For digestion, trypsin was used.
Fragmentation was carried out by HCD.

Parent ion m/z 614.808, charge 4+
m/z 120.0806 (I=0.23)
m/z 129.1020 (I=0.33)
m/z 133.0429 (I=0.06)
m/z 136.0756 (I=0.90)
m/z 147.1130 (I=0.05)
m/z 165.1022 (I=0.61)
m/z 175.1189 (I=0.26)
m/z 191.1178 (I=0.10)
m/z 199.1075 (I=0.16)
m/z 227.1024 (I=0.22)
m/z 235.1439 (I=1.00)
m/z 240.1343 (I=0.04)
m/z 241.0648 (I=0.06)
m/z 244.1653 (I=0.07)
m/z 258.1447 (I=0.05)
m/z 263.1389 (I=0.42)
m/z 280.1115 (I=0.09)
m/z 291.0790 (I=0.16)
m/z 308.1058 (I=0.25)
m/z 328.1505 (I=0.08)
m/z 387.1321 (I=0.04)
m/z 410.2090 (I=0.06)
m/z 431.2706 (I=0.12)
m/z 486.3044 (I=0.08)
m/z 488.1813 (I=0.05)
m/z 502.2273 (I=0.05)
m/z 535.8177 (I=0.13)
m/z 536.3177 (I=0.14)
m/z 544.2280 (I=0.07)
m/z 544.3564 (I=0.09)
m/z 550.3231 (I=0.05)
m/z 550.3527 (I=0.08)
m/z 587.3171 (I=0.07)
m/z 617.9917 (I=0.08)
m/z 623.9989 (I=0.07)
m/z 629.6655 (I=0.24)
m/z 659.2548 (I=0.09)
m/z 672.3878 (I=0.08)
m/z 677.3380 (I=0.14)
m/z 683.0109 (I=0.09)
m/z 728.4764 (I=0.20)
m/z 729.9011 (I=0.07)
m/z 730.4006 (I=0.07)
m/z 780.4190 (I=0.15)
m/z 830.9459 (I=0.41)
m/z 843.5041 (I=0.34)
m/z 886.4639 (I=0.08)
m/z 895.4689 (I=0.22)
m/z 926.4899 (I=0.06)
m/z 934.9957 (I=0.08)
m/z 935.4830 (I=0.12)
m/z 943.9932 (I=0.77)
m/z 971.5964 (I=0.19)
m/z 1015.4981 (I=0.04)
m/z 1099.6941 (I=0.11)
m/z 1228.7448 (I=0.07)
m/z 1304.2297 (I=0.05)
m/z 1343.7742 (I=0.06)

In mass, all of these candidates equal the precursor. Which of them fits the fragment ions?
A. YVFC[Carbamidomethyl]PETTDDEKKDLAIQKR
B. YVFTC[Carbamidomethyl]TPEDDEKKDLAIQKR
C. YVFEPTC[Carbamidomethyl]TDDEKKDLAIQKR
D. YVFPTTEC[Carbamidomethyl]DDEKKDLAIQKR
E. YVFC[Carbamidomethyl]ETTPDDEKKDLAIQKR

A, namely YVFC[Carbamidomethyl]PETTDDEKKDLAIQKR.

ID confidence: very strong
Ions assigned: {"120.0806": "imm. F", "133.0429": "imm. C(cam)", "136.0756": "imm. Y", "175.1189": "y1", "199.1075": "internal-PE-CO", "227.1024": "internal-PE", "235.1439": "a2", "240.1343": "internal-EK-H2O", "258.1447": "internal-EK", "263.1389": "b2", "280.1115": "internal-FC[Carbamidomethyl]-CO", "308.1058": "internal-FC[Carbamidomethyl]", "328.1505": "internal-PET", "387.1321": "internal-C[Carbamidomethyl]PE", "410.2090": "b3", "431.2706": "y3", "486.3044": "y8^2+", "488.1813": "internal-C[Carbamidomethyl]PET", "544.2280": "internal-PETTD", "544.3564": "y4", "550.3527": "y9^2+", "629.6655": "y16^3+", "659.2548": "internal-PETTDD", "672.3878": "y11^2+", "683.0109": "y17^3+", "728.4764": "y6", "729.9011": "y12^2+", "730.4006": "y12^2+ 13C", "780.4190": "y13^2+", "830.9459": "y14^2+", "843.5041": "y7", "886.4639": "y15-H2O^2+", "895.4689": "y15^2+", "934.9957": "y16-H2O^2+", "935.4830": "y16-NH3^2+", "943.9932": "y16^2+", "971.5964": "y8", "1015.4981": "y17-NH3^2+", "1099.6941": "y9", "1228.7448": "y10", "1343.7742": "y11"}